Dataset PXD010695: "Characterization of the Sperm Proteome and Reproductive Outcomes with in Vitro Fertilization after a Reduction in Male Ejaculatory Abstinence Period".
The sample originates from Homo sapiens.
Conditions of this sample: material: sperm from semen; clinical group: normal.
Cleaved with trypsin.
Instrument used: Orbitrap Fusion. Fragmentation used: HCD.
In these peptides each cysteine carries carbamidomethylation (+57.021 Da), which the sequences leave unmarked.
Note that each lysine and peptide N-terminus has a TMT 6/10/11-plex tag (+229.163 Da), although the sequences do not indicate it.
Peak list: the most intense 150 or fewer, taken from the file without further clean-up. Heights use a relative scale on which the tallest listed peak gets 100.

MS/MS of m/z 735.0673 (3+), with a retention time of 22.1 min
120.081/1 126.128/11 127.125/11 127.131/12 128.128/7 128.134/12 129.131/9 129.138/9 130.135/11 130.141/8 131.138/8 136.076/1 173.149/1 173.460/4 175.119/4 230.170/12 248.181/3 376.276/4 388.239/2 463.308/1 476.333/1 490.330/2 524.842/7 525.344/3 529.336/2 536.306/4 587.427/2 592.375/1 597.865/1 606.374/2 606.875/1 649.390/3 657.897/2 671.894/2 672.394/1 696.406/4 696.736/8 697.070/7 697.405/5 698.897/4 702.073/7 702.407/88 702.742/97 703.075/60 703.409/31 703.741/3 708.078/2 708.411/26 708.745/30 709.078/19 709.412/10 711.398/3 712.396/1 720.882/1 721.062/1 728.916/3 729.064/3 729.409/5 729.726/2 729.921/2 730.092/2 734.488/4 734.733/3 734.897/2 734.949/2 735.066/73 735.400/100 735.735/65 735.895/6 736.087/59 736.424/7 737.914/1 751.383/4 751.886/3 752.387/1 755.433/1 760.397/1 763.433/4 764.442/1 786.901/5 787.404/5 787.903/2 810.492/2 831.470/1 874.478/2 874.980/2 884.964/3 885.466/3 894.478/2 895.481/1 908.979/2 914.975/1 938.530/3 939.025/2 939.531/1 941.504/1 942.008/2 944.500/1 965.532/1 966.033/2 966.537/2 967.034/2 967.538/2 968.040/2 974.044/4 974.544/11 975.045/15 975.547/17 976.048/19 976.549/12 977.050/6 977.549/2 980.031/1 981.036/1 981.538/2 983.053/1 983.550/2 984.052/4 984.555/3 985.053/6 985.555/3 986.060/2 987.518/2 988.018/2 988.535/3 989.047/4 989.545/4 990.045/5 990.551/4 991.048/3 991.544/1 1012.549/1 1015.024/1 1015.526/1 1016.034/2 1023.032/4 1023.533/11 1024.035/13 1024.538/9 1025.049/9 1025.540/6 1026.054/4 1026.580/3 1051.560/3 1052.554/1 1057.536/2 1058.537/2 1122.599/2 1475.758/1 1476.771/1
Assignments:
prec+++ 13C	735.400
prec+++	735.066
prec+++ 13C2	735.735
whole tag	230.170
reporter ion	127.131
reporter ion	128.134
reporter ion	127.125
reporter ion	126.128
reporter ion	130.135
reporter ion	129.138
reporter ion	129.131
reporter ion	131.138
reporter ion	130.141
reporter ion	128.128
b13++	786.901
b13++ 13C	787.404
b12++	751.383
y1+	175.119
b15++	884.964
b5-NH3+	711.398
b12++ 13C	751.886
b15++ 13C	885.466
prec-H2O+++	729.064
y9+	1051.560
b2+	388.239
b13++ 13C2	787.903
y10+	1122.599
b16++ 13C	942.008
y13+ 13C	1476.771
y13+	1475.758
Imm-F	120.081
b12++ 13C2	752.387
b5-NH3+ 13C	712.396
Imm-Y	136.076
b16++	941.504
y7+	831.470
Candidates, best first:
#1 SAPSRPQQAGYEAPVLFR - 90%
Modifications: only the fixed ones
Protein match: Biogenesis of lysosome-related organelles complex 1 subunit 4 (BLOC1S4, Q9NUP1)
Species: Homo sapiens
Order not fixed by the main ion series: S1-A2, P3-R5, P6-Q8, G10-Y11, P14-V15